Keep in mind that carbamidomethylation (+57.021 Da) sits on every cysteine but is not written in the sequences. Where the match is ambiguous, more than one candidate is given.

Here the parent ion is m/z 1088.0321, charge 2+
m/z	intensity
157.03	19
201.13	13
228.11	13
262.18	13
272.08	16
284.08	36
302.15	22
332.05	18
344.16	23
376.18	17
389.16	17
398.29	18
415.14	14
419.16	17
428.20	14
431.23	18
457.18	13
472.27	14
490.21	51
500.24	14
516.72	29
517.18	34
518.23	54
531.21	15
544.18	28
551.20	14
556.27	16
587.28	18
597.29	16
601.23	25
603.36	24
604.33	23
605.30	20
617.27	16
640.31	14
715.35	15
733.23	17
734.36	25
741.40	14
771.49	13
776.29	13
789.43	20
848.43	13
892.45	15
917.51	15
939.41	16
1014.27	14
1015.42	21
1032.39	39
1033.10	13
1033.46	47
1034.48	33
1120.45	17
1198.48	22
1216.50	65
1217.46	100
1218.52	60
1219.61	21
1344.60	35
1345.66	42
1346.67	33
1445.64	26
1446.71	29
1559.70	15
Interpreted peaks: y3 +TQK 376.18, y4 +N 490.21, y5 +L 603.36, y6 +W 789.43, y8 +GA 917.51, y12 1344.60, y13 +T 1445.64, b4 389.16, b5 +E 518.23, b6 +V 617.27, y4-18 472.27, b5-18 500.24, y13 13C 1446.71
Best candidate: VSSDEVITPTDNGAWLNTQK - 0.98
PTMs: none
Chemical formula: C93H147N25O35
Theoretical neutral mass: 2174.0491 Da
Precursor error: +0.2 ppm
Intensity explained: 22%
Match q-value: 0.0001
Source protein: DUF6603 domain-containing protein (Tery_1092, Q116W6)
Taxon: Trichodesmium erythraeum
Precursor neutral mass: 2174.050 Da
Residues whose order the peaks leave open: V1-D4, P9-N12, G13-A14, T18-K20

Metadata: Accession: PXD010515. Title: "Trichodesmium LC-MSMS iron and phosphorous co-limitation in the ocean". organism=Trichodesmium erythraeum IMS101. Recorded for this sample: strain: IMS101. The digest was prepared with trypsin. The spectra were recorded on Orbitrap Fusion. Low-resolution MS/MS; allow 0.5 m/z on fragment masses.